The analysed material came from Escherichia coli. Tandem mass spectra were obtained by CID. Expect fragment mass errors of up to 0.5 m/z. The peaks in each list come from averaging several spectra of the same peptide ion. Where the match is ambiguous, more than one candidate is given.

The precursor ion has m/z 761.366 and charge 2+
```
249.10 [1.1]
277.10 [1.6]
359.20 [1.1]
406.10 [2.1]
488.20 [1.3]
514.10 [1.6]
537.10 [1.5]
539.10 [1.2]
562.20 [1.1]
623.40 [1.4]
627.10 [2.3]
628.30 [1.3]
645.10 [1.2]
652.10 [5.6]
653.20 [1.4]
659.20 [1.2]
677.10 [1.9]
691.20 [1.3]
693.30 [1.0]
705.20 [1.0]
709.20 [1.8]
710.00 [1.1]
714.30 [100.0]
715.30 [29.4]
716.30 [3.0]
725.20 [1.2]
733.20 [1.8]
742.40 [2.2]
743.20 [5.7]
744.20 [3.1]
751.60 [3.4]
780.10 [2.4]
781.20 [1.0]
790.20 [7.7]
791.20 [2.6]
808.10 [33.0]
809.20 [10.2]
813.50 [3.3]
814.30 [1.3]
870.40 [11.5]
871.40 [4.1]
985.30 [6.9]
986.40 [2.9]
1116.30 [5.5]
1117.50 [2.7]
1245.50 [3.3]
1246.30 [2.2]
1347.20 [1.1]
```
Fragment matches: 714.30 -> y6; 808.10 -> b7; 715.30 -> y6+i; 870.40 -> y8; 809.20 -> b7+i; 790.20 -> b7-H2O; 985.30 -> y9; 652.10 -> b5; 1116.30 -> y10; 871.40 -> y8+i; 1245.50 -> y11; 813.50 -> y7; 986.40 -> y9+i; 1117.50 -> y10+i; 791.20 -> b7-H2O+i; 1246.30 -> y11+i; 406.10 -> b3; 709.20 -> b6; 653.20 -> b5+i; 488.20 -> y4; 359.20 -> y3
Sequence: LYEMDGVPEELAR
Match probability: 0.99
Chemical formula: C66H104N16O23S | Share of listed intensity explained: 83% | Backbone bonds with an ion: 8 of 12 | Taxon: Escherichia coli